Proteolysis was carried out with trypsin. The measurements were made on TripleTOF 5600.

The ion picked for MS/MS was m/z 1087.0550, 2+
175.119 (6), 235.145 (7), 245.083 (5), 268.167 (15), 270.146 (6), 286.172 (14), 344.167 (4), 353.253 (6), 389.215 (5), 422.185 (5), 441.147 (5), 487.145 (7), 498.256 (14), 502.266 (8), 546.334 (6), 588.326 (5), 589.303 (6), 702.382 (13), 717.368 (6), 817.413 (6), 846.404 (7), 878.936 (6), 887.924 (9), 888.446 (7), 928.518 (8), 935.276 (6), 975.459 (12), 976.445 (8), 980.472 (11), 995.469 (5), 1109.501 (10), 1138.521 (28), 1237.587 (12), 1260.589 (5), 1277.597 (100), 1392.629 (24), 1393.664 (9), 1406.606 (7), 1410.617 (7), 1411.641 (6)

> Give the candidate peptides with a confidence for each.
1. LATLPATLDPAEYDISPETR [0.99]

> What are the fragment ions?
y1 = 175.119, b3-H2O = 268.167, internal PAT = 270.146, b3 = 286.172, internal PATLD = 498.256, y4 = 502.266, y5 = 589.303, y6 = 702.382, y7 = 817.413, y16-H2O++ = 878.936, y16++ = 887.924, y8 = 980.472, y9 = 1109.501, y11-NH3 = 1260.589, y11 = 1277.597, y12 = 1392.629

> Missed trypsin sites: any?
None were missed.

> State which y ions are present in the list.
y1, y4, y5, y6, y7, y8, y9, y11, y12 and y16.

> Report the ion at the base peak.
It is y11 at m/z 1277.597: the last 11 residues (PAEYDISPETR), charge 1+.

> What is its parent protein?
NADH dehydrogenase [ubiquinone] 1 beta subcomplex subunit 4 (NDUFB4, A0A8D1I4J9), residues 11 to 30.